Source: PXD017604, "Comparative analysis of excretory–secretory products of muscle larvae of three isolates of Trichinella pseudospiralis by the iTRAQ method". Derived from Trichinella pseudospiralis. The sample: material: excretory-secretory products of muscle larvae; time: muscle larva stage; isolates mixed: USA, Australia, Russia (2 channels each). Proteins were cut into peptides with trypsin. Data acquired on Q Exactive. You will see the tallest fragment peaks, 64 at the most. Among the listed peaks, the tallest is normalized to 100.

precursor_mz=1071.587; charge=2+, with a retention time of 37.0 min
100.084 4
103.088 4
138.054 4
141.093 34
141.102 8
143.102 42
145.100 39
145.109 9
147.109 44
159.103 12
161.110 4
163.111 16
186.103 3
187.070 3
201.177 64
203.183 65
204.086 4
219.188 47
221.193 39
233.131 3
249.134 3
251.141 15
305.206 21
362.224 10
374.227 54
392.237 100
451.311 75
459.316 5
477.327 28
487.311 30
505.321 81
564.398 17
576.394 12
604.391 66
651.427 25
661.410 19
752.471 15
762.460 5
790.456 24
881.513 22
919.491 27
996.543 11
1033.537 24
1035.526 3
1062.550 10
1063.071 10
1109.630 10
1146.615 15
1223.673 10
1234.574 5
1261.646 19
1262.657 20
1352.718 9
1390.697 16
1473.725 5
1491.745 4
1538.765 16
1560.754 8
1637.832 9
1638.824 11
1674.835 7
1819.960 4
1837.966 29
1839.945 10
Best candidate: [+304.2054]-SIVGEENLN[+0.9840]ETSLK[+304.2054]
How sure: 99%
PTMs: an iTRAQ 8-plex tag on the N-terminus, deamidation on N9 and an iTRAQ 8-plex tag on K14 | Formula: C78[13C]14H156N22[15N]2O33 | Matched intensity: 55% | Bond coverage: 13 of 13 | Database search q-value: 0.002 | Taxon: Trichinella pseudospiralis | Measured neutral mass: 2141.159 Da | Stretches of unproven order: none
Explained peaks: {"451.311": "y_1", "564.398": "y_2", "651.427": "y_3", "752.471": "y_4", "881.513": "y_5", "996.543": "y_6", "1109.630": "y_7", "1223.673": "y_8", "1352.718": "y_9", "1538.765": "y_11", "1637.832": "y_12", "392.237": "b_1", "505.321": "b_2", "604.391": "b_3", "661.410": "b_4", "790.456": "b_5", "919.491": "b_6", "1033.537": "b_7", "1146.615": "b_8", "1261.646": "b_9", "1390.697": "b_10", "1491.745": "b_11", "487.311": "b_2-18", "1473.725": "b_11-18", "1560.754": "b_12-18", "1674.835": "b_13-17", "477.327": "a_2", "576.394": "a_3", "762.460": "a_5", "1063.071": "precursor-17^2", "187.070": "GE internal", "1262.657": "b_9+i", "1638.824": "y_12+i"}